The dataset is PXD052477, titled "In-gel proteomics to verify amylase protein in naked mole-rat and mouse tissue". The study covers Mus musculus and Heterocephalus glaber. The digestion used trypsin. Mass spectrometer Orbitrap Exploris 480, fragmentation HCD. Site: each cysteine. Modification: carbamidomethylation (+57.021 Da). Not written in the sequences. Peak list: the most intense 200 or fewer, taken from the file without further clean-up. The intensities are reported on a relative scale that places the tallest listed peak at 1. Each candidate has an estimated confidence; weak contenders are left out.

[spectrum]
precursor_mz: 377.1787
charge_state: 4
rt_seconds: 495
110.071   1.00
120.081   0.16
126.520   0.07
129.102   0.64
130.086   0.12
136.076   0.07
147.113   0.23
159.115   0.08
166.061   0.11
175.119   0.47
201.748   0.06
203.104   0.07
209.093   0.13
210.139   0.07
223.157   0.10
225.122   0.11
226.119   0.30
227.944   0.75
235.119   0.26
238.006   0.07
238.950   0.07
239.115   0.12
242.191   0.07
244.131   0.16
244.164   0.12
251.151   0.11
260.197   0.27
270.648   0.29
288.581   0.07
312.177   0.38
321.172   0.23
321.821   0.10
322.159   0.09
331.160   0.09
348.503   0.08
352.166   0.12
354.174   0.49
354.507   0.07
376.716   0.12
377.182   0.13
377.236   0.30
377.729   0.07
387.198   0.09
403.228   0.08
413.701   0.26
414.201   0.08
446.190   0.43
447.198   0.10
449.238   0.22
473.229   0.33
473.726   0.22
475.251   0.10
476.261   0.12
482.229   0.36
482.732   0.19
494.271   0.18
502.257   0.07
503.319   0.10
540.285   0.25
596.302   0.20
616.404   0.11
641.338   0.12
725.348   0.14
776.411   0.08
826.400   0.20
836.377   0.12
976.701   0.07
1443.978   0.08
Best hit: DKSDPHTEFHHR
Confidence in the match: 98%
Chemical formula: C64H92N22O21
Precursor mass error: +3.3 ppm
Matched intensity: 48%
Observed mass: 1504.686 Da
Residues the ladder does not order: D1-K2
Peak annotations: 175.119 -> y1+ +R | 312.177 -> y2+ +H | 449.238 -> y3+ +H | 225.122 -> y3++ | 596.302 -> y4+ +F | 725.348 -> y5+ +E | 826.400 -> y6+ +T | 413.701 -> y6++ | 482.229 -> y7++ +H | 321.821 -> y7+++ | 354.174 -> y8+++ +P | 244.131 -> b2+ +DK | 331.160 -> b3+ +S | 446.190 -> b4+ +D | 473.229 -> y7-H2O++ | 226.119 -> b2-H2O+ | 235.119 -> int PH | 239.115 -> int HT | 110.071 -> Imm-H | 120.081 -> Imm-F | 354.507 -> y8+++ iso1 | 414.201 -> y6++ iso1 | 482.732 -> y7++ iso1